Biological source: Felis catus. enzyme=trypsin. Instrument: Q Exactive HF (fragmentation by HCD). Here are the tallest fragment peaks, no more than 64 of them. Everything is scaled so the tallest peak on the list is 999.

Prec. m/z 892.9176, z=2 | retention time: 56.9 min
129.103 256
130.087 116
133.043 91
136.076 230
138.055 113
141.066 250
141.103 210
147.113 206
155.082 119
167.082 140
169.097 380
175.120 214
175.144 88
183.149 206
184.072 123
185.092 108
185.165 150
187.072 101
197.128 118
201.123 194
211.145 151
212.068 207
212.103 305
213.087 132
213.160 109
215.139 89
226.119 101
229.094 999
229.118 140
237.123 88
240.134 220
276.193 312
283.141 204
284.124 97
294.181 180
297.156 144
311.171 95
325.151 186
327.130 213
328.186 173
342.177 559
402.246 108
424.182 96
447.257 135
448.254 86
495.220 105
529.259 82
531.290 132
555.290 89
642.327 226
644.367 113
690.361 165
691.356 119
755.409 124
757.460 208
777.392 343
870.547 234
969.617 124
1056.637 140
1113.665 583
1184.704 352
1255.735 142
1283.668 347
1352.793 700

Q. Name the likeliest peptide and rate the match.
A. {"NNLC[Carbamidomethyl]PSGSTVISNFFK": 0.90}

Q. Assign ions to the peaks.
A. b2 229.094, b3 342.177, y12 1283.668, y1-H2O 129.103, y5 642.327, b2-NH3 212.068, y1 147.113, b3-NH3 325.151, y2 294.181, y6 755.409, y1-NH3 130.087, immonium C(cam) 133.043, y4 555.290, internal PSGSTV 529.259

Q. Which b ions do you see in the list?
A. b2 and b3.

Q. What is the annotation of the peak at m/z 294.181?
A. The annotation at m/z 294.181 is y2, which stands for the last 2 residues (FK), charge 1+.